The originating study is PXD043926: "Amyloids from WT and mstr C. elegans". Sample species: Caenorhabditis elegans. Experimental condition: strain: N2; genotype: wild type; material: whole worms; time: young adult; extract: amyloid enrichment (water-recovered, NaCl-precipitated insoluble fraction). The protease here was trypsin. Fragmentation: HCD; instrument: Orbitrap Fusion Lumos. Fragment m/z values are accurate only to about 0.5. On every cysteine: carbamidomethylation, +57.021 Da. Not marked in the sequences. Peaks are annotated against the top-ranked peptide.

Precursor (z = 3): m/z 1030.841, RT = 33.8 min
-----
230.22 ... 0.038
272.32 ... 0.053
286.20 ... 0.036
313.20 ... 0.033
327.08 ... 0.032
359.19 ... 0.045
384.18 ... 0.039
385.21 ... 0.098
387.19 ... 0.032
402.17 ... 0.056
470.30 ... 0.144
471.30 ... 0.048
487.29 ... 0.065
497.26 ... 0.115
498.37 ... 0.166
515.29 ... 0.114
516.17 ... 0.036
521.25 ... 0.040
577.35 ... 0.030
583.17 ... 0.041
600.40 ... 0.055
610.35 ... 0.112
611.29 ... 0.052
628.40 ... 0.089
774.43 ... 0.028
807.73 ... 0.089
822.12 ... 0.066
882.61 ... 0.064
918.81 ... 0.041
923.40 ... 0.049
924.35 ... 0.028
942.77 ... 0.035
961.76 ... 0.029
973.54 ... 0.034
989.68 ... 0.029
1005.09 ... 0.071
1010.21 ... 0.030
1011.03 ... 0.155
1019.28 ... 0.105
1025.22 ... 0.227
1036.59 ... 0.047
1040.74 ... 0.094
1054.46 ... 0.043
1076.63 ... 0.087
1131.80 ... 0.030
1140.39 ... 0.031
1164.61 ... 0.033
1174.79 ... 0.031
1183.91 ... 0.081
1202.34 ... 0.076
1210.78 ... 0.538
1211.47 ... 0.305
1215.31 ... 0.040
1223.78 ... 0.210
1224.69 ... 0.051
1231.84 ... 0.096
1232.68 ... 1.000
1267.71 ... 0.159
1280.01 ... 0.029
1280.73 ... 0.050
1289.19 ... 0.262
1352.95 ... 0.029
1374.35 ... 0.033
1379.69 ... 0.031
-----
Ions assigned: 1025.22 is parent-H2O+++, 498.37 is b5-NH3, 497.26 is b5-H2O, 515.29 is b5, 610.35 is b6-H2O, 385.21 is b4-NH3, 1231.84 is y22++, 1040.74 is y18++, 628.40 is b6, 1183.91 is y21++, 402.17 is b4, 272.32 is y2, 1036.59 is y9, 384.18 is b4-H2O, 230.22 is b2, 516.17 is b5 13C, 1164.61 is y10, 327.08 is b3-H2O, 1379.69 is y12, 577.35 is y5, 774.43 is y7-H2O
Likeliest peptide: QTDGIIPSQAGWNK(carb)GDSQKLMTNFGTPR
Confidence: 0.75
Runners-up: something else (0.25)
Observed mass: 3089.501 Da